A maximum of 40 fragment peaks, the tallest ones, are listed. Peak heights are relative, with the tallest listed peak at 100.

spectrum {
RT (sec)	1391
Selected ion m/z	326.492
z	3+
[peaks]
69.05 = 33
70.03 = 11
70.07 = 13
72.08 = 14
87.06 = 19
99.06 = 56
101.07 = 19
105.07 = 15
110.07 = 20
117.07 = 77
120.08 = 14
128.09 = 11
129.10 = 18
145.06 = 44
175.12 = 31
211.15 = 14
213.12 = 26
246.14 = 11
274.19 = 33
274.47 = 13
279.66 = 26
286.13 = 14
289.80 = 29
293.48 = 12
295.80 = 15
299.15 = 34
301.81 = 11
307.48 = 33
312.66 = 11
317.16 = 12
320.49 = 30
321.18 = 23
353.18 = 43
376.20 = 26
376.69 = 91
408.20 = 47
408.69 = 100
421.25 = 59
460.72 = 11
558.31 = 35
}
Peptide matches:
#1 GSQM[Oxidation]HFVR, probability 0.99
Formula: C41H64N14O12S | Calculated monoisotopic mass: 976.4549 Da
Annotation:
m/z 72.08: imm(V)
m/z 101.07: imm(Q)
m/z 110.07: imm(H)
m/z 117.07: a2
m/z 120.08: imm(F)
m/z 145.06: b2
m/z 175.12: y1
m/z 274.19: y2
m/z 279.66: y4++
m/z 307.48: y7+++
m/z 320.49: p-H2O+++
m/z 321.18: y5-CH4SO++
m/z 353.18: y5++
m/z 408.69: y6-NH3++
m/z 421.25: y3
m/z 460.72: y7++
m/z 558.31: y4

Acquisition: Source species: Homo sapiens. The sample: strain: HEK293T; material: immunoprecipitated Flag-tagged G6PD (gel band); extract: anti-Flag immunoprecipitation, in-gel tryptic digest. Protein digestion was performed with trypsin. Tandem mass spectra were obtained on Q Exactive by means of HCD fragmentation.